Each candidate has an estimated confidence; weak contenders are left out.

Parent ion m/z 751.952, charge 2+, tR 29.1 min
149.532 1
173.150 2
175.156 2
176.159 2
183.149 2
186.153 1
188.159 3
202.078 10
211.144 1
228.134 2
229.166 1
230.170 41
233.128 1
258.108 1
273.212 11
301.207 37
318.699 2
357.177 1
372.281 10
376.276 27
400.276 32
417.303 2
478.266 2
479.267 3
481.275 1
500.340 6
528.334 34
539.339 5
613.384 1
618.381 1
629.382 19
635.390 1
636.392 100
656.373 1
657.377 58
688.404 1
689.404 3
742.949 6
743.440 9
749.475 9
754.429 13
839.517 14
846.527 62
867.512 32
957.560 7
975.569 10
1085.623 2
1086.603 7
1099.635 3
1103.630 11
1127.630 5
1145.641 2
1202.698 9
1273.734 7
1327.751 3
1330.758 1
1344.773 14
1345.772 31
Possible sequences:
  (+229.16)-AVQEPLPYK(+229.16) [99%]
Explained intensity: 85% | Bond coverage: 8 of 8 | Order not shown by the fragments: none
Assignments: 636.392: y3, 846.527: y5, 657.377: b4, 230.170: intact tag, 301.207: b1, 528.334: b3, 867.512: b6, 400.276: b2, 376.276: y1, 629.382: a4, 839.517: a6, 754.429: b5, 273.212: a1, 1103.630: y7, 372.281: a2, 975.569: y6, 1202.698: y8, 743.440: prec-NH3²⁺, 749.475: y4, 957.560: y6-H2O, 1086.603: y7-NH3, 742.949: prec-H2O²⁺, 500.340: a3, 539.339: y2, 1127.630: b8, 1099.635: a8, 228.134: internal-VQ, 1085.623: y7-H2O, 183.149: internal-PL-CO, 211.144: internal-PL, 258.108: internal-QE, 357.177: internal-VQE, 618.381: y3-H2O

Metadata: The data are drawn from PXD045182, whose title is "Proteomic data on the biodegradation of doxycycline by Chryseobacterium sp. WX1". The sample was obtained from Chryseobacterium sp. P567. Recorded for this sample: strain: WX1; material: cells; time: 24 h; medium: doxycycline degradation medium. Protease: trypsin. The instrument in this experiment was Orbitrap Exploris 480; ions were fragmented by HCD.